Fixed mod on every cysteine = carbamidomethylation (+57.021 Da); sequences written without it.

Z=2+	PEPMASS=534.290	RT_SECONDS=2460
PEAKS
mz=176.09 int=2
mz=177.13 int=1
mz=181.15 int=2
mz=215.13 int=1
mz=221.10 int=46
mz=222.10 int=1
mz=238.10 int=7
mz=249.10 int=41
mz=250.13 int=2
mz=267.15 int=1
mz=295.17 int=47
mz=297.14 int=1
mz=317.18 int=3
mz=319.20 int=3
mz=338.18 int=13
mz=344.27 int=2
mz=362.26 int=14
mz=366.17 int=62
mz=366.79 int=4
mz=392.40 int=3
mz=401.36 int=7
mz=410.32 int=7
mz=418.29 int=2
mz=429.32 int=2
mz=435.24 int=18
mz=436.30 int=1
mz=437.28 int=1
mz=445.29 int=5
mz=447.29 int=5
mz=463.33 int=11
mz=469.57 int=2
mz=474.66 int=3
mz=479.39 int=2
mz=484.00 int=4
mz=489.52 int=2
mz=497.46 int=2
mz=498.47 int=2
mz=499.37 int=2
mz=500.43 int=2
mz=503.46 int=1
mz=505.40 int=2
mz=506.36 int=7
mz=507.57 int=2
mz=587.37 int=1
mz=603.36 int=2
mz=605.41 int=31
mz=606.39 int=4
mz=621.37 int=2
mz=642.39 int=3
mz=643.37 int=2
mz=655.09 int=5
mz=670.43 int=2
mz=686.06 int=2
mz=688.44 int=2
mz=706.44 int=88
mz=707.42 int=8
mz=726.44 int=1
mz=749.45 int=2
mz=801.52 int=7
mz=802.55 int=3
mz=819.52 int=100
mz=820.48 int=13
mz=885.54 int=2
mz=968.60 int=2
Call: TFITSAQTAK [very strong, 99%]
PTMs: none; Calculated monoisotopic mass: 1066.5659 Da; Protein: DUF1410 domain-containing protein (mhp446, Q600K9); Residues: 1252-1261; Organism: Mesomycoplasma hyopneumoniae; Residues whose order the peaks leave open: S5-A6, T8-K10
Marked peaks: y3 +TAK (319.20); y4 +Q (447.29); y6 +SA (605.41); y7 +T (706.44); y8 +I (819.52); y8++ (410.32); y9++ +F (484.00); b2 +TF (249.10); b3 +I (362.26); b4 +T (463.33); b6 +SA (621.37); b7 +Q (749.45); y7-H2O (688.44); y8-H2O (801.52); b4-H2O (445.29); b6-H2O (603.36); a2 (221.10); a4 (435.24); y6 M+1 (606.39); y7 M+1 (707.42); y8 M+1 (820.48)

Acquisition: Species listed for the study: Mesomycoplasma hyopneumoniae 232 and Mycoplasma feriruminatoris. Whole-proteome label-free shotgun comparison of a slow-growing mycoplasma (M. hyopneumoniae) and a fast-growing one (M. feriruminatoris) to study proteome features linked to growth rate. Cells of each species were grown in their own medium, lysed with urea or SDS buffer, with two biological replicates per condition and species. Sample conditions: strain: 232; material: cells; medium: Hayflick medium without glucose with 0.5% sodium pyruvate; time: 48 h growth. The protease here was trypsin. Fragmentation: CID; instrument: LTQ Orbitrap Velos. Fragment tolerance: 0.5 m/z.